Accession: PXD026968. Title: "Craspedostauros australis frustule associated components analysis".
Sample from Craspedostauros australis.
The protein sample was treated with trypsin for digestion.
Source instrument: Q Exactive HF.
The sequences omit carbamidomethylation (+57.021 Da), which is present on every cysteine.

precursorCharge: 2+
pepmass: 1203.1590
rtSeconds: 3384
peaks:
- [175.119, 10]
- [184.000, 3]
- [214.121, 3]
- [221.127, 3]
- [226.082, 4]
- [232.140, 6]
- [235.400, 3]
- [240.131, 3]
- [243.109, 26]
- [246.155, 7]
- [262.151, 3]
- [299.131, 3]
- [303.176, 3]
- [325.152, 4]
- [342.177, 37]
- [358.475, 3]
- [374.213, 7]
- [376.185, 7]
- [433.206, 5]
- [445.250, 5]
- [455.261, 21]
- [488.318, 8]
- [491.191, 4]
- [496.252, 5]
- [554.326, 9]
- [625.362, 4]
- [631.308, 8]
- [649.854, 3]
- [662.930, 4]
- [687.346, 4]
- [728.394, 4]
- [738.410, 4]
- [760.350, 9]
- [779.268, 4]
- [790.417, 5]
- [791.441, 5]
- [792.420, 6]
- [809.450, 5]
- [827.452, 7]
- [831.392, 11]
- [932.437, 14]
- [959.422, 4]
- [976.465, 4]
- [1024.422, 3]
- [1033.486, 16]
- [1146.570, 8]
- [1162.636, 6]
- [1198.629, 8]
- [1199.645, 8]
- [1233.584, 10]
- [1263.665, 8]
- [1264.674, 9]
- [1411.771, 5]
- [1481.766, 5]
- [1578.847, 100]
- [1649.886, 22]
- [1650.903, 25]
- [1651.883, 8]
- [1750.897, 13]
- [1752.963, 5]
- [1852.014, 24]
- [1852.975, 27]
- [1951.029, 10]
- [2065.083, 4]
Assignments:
175.119	y1 +R
262.151	y2 +S
488.318	y4 +LL
1162.636	y11
1578.847	y15
1649.886	y16 +A
1951.029	y19 +VTT
243.109	b2 +NQ
342.177	b3 +V
455.261	b4 +L
554.326	b5 +V
827.452	b8 +TTA
226.082	b2-NH3
325.152	b3-NH3
738.410	b7-H2O
809.450	b8-H2O
1650.903	y16+i
Suggested sequence: NQVLVTTAPAFTGTTTQSVLLSR
Certainty: confident, 99%
Mods: none
Elemental formula: C105H177N29O35
Intensity explained: 48%
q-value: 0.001
Precursor neutral mass: 2404.303 Da